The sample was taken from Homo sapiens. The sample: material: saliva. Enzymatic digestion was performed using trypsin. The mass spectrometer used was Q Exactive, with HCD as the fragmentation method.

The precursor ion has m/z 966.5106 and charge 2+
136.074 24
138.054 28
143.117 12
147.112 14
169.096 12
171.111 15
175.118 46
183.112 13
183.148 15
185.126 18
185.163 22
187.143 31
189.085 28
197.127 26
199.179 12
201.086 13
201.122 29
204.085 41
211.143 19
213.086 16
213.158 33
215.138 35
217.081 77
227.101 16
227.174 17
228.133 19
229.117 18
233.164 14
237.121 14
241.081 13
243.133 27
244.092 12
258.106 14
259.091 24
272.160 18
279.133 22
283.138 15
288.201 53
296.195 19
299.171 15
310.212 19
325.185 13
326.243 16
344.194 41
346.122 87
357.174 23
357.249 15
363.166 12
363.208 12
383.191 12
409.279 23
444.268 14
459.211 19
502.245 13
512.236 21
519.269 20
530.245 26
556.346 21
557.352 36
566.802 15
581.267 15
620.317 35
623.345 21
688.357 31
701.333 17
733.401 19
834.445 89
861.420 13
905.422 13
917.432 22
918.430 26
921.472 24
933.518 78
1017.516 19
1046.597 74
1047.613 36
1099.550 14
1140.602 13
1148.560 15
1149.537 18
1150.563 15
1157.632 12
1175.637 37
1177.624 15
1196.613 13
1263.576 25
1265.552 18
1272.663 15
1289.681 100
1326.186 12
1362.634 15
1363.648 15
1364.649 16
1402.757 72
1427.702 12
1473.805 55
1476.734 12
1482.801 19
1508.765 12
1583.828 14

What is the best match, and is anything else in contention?
* SEELALNELVTLTC(+57.02)LAR: 99%

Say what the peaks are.
175.118 [y1], 189.085 [a2], 217.081 [b2], 299.171 [int(ALN)], 346.122 [b3], 357.174 [int(LNE)], 459.211 [b4], 502.245 [y4-NH3], 512.236 [b5-H2O], 519.269 [y4], 530.245 [b5], 620.317 [y5], 733.401 [y6], 834.445 [y7], 933.518 [y8], 1046.597 [y9], 1157.632 [y10-H2O], 1175.637 [y10], 1272.663 [y11-NH3], 1289.681 [y11], 1402.757 [y12], 1473.805 [y13]

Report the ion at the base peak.
Peak m/z 1289.681 -> y11: the last 11 residues (NELVTLTCLAR), charge 1+.

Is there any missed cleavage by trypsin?
None were missed.